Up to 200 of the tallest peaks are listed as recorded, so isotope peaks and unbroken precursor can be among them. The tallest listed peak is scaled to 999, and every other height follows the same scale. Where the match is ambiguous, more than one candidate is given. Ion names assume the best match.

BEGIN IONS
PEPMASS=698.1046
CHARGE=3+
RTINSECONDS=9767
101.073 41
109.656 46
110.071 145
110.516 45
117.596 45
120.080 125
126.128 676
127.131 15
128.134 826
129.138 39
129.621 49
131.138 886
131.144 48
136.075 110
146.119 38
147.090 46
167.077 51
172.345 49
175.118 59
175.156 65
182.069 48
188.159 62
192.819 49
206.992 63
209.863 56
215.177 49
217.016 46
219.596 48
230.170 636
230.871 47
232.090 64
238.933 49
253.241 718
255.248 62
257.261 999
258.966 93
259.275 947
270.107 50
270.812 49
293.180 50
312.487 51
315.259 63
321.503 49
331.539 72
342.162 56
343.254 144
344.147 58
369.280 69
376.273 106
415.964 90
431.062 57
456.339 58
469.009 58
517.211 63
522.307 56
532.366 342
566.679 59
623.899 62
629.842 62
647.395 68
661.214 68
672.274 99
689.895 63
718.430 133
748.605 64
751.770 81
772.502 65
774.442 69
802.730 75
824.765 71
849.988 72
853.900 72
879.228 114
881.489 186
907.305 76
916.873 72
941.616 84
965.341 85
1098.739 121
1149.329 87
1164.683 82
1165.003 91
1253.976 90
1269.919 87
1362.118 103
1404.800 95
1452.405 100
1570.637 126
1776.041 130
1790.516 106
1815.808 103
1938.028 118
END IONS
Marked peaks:
reporter: 131.138
reporter: 128.134
reporter: 126.128
tag ion: 230.170
y3: 532.366
y6: 881.489
b1: 343.254
y5: 718.430
b6: 1098.739
Y immonium: 136.075
y9: 1164.683
y4: 647.395
a1: 315.259
b2: 456.339
reporter: 131.144
reporter: 129.138
reporter: 127.131
Potential peptides:
- (+229.16)-IIK(+229.16)DLGLYADGK(+229.16)V (confidence 90%)
Molecular formula: C89[13C]12H169N18[15N]3O25
Calculated mass: 2091.2912 Da
Matched intensity: 36%
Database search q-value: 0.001
From protein: Glycolipid transfer protein domain-containing protein (MGAL_10B048672, A0A8B6DVV7)
Precursor neutral mass: 2091.292 Da

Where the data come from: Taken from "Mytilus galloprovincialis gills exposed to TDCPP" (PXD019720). In terms of species, the sample is from Mytilus galloprovincialis. Sample details: run type: fraction series; material: gills; mixed conditions: control, solvent control (acetone) and TDCPP 10 µg/L at 7 and 28 days; extract: high pH reversed-phase peptide fraction; fraction: fraction 7. The proteins had been digested by trypsin. The instrument used was LTQ Orbitrap Elite.